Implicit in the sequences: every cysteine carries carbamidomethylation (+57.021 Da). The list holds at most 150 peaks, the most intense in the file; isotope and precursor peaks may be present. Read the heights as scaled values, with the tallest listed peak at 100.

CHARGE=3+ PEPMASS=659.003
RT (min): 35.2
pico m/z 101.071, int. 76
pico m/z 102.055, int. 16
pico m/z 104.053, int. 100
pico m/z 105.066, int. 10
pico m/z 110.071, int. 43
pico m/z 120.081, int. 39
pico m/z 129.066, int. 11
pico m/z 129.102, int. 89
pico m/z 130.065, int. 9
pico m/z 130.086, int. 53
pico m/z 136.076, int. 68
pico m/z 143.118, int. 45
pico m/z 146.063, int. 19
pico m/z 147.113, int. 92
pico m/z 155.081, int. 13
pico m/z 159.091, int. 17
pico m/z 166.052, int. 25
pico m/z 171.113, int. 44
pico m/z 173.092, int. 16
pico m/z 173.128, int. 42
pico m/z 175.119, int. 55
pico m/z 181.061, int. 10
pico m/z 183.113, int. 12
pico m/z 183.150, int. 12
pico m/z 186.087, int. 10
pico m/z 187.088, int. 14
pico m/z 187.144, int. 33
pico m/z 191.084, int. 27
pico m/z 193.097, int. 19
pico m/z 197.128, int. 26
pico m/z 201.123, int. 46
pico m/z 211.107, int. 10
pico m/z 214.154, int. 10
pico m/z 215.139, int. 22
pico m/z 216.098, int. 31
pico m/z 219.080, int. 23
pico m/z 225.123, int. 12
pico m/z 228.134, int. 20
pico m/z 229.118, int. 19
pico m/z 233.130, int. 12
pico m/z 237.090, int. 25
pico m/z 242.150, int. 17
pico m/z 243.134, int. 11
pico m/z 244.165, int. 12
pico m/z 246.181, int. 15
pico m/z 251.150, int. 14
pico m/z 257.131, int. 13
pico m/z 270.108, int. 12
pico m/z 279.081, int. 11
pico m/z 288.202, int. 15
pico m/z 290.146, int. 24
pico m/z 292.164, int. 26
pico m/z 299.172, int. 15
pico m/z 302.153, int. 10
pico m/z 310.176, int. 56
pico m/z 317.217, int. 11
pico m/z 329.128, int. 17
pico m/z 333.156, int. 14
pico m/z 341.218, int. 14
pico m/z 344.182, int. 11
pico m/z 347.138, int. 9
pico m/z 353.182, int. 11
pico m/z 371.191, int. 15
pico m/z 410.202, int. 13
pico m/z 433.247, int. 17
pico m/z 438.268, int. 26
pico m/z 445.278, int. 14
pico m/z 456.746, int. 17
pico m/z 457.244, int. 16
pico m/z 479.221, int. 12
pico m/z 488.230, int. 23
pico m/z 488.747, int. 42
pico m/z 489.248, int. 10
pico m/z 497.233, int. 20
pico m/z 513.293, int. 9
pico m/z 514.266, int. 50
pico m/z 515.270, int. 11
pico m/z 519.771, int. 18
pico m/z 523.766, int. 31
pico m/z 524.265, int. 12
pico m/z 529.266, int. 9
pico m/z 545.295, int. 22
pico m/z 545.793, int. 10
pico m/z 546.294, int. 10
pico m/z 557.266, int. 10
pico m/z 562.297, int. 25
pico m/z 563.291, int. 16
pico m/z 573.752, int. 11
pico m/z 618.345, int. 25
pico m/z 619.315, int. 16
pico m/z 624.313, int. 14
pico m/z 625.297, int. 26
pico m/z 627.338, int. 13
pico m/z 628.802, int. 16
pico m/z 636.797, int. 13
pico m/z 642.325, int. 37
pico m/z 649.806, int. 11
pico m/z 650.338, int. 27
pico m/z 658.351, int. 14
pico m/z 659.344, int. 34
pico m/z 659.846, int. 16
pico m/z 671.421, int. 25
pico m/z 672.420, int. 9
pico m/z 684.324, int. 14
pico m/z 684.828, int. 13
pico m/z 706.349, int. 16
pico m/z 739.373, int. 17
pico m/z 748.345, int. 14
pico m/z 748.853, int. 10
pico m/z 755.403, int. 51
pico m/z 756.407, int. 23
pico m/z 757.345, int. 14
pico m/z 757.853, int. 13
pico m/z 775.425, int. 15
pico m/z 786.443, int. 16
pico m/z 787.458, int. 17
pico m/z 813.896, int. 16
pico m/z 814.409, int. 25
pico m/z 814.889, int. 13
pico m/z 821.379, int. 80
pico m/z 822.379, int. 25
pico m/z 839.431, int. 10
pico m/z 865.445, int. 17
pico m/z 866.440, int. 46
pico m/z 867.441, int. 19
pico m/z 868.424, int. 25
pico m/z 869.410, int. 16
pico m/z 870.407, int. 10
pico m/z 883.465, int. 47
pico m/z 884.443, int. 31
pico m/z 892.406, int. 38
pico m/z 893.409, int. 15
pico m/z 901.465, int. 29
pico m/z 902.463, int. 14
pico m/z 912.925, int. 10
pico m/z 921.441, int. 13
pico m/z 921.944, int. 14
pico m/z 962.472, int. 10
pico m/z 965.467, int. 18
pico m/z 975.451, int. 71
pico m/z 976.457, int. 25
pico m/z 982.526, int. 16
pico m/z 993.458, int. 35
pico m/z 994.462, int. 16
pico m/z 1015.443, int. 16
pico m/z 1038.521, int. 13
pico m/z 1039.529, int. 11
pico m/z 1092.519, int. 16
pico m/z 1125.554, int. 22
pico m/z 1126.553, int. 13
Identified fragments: y1 (147.11), y1-18 (129.10), b7 (821.38), imm. Q (101.07), b9-18 (975.45), imm. Y (136.08), y2 (310.18), y1-17 (130.09), y6 (755.40), y4 (514.27), y7 (883.47), y7-17 (866.44), imm. F (120.08), b8 (892.41), y5 (642.33), b9 (993.46), y5-17 (625.30), y2-18 (292.16), b4 (562.30), b9-18 isotope (976.46), b7 isotope (822.38), y6 isotope (756.41), b9-18^2+ (488.23), b9^2+ (497.23), y7-17 isotope (867.44), a9 (965.47), b3 (433.25), y8 (982.53), b10 (1092.52), b9 isotope (994.46), imm. E (102.06), b6 (706.35), b5 (619.32), internal-LQG (299.17), b8 isotope (893.41), internal-QGF (333.16), internal-VQL (341.22), y4 isotope (515.27)
Peptide call: RIYEGSDATVQLQGFYK, 99%
Explained intensity: 39% | Cleavages seen: 13 of 16 | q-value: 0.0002 | From protein: Inter-alpha-trypsin inhibitor heavy chain H3 (LOC106565822, A0A1S3LD30) | Order not fixed by the main ion series: R1-Y3, G14-F15

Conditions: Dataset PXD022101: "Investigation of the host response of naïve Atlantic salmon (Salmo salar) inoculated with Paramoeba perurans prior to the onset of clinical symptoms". The sample was obtained from Salmo salar. Conditions of this sample: material: blood serum. For digestion, trypsin was used. MS/MS on Q Exactive, fragmentation by HCD.